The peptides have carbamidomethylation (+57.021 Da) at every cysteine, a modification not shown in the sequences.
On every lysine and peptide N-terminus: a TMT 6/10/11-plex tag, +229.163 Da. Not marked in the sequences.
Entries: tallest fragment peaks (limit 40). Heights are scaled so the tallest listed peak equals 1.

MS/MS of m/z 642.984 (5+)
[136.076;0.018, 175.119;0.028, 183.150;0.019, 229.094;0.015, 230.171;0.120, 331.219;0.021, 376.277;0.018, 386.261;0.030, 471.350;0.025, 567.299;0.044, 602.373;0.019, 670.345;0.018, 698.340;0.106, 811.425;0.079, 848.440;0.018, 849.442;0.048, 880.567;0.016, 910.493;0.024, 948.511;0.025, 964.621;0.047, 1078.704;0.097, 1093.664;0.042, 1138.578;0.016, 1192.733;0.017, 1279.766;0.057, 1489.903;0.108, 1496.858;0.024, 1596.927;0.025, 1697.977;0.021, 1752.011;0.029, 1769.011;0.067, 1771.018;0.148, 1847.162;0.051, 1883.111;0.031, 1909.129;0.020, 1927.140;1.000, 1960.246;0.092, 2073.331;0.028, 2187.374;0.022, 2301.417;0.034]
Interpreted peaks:
376.277 y1
964.621 y5
1093.664 y6
1192.733 y7
1279.766 y8
1489.903 y10
1847.162 y11
1960.246 y12
2073.331 y13
2187.374 y14
2301.417 y15
567.299 b3
698.340 b4
811.425 b5
910.493 b6
1138.578 b8
670.345 a4
136.076 imm(Y)
230.171 cleaved tag
Peptide matches:
- SYSMIVNNLLKPISVEGSSKK	99%
PTMs: only the fixed ones
Formula: C133[13C]16H252N30[15N]4O40S
Calculated monoisotopic mass: 3209.8869 Da
Explained intensity: 35%
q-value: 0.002
Protein's organism: Homo sapiens
Order not fixed by the main ion series: S1-S3, P12-I13, G17-K20

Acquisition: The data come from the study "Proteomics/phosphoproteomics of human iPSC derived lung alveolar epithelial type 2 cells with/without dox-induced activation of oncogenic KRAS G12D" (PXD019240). organism=Homo sapiens. Recorded for this sample: strain: iPSC line with NKX2-1 GFP and SFTPC tdTomato reporters; material: iPSC-derived alveolar epithelial type 2 cells; genotype: doxycycline-inducible KRAS G12D in AAVS1; extract: whole proteome; tmt mix: doxycycline vs vehicle. Digested with trypsin. These spectra were measured on Q Exactive HF-X. Multiply charged fragments may be listed at their singly charged m/z, since the data were charge-deconvoluted.